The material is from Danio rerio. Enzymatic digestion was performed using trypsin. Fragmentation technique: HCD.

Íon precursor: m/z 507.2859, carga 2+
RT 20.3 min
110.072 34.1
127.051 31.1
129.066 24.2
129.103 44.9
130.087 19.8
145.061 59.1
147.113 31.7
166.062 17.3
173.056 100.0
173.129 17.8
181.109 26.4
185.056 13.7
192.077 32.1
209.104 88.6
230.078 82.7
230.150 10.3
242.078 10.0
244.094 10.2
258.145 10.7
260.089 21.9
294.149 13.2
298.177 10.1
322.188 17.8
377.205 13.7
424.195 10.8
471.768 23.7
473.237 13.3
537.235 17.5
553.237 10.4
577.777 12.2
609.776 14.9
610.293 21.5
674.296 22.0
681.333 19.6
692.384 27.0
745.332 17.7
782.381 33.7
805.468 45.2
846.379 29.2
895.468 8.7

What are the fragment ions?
[(209.104, "b(2)+"), (805.468, "y(7)+"), (129.103, "y(1)-H2O+"), (110.072, "imm. H"), (147.113, "y(1)+"), (692.384, "y(6)+"), (181.109, "a(2)+"), (471.768, "y(8)++"), (130.087, "y(1)-NH3+"), (322.188, "b(3)+"), (377.205, "y(3)+"), (258.145, "y(2)-H2O+")]

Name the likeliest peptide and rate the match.
AHLTTLTEK
ID confidence: 99%
Apparently also in the isolation window: DGGAGDSLTAHNEM(ox)K, charge 3, m/z 506.89; its peaks: b(2)+ 173.056, b(3)+ 230.078, y(2)+ 294.149, y(4)+ 537.235, y(5)+ 674.296, y(6)+ 745.332, y(7)+ 846.379